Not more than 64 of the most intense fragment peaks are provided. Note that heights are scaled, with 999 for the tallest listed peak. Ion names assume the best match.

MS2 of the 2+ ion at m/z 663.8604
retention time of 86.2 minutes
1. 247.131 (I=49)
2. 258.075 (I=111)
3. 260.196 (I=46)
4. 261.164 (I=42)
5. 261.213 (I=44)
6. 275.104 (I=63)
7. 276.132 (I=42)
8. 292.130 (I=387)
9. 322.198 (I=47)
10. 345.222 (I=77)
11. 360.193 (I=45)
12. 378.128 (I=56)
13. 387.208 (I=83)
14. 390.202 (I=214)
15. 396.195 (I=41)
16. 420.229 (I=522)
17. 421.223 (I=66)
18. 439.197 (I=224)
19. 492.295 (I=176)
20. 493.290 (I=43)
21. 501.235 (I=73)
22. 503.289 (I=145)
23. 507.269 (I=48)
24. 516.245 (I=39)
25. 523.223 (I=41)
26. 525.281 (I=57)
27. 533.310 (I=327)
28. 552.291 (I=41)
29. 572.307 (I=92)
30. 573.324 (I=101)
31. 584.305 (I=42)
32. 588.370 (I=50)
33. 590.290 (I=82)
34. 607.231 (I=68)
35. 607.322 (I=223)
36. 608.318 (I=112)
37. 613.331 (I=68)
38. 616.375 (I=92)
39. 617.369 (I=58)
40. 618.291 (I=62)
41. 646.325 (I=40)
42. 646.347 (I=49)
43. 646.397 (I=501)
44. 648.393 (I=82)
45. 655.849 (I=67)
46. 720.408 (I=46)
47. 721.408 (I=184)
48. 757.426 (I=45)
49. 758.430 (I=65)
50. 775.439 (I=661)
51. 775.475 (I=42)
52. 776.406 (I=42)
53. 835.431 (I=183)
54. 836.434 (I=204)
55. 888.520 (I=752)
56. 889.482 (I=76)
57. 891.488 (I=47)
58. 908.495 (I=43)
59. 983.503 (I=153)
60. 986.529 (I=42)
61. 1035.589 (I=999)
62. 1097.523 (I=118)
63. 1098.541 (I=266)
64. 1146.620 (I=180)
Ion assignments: 260.196 y2+ +LK | 420.229 y3+ +C(+57.02) | 533.310 y4+ +L | 646.397 y5+ +L | 775.439 y6+ +E | 888.520 y7+ +L | 1035.589 y8+ +F | 292.130 b2+ +YQ | 439.197 b3+ +F | 552.291 b4+ +L | 757.426 y6-H2O+ | 1146.620 y9-NH3+ | 573.324 y9-H2O++ | 275.104 b2-NH3+ | 776.406 b6-H2O+ | 889.482 b7-H2O+ | 276.132 int. QF | 387.208 int. LLC(+57.02) | 390.202 int. FLE | 503.289 int. FLEL | 516.245 int. ELLC(+57.02)
Best hit: YQFLELLC(+57.02)LK (high, 99%)
Mods: carbamidomethylation on C8; Calculated mass: 1325.7053 Da; Share of listed intensity explained: 60%; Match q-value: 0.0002; Precursor neutral mass: 1325.706 Da; Stretches of unproven order: Y1-Q2, L9-K10
Probable second peptide in the scan: DLDFDIDFVAR [z=2] - 345.222 y3+ | 492.295 y4+ | 607.322 y5+ | 720.408 y6+ | 835.431 y7+ | 1097.523 y9+

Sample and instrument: This one is from Adineta vaga. The sample: material: whole animal soluble protein extract. The digestion used trypsin. These spectra were measured on timsTOF Pro.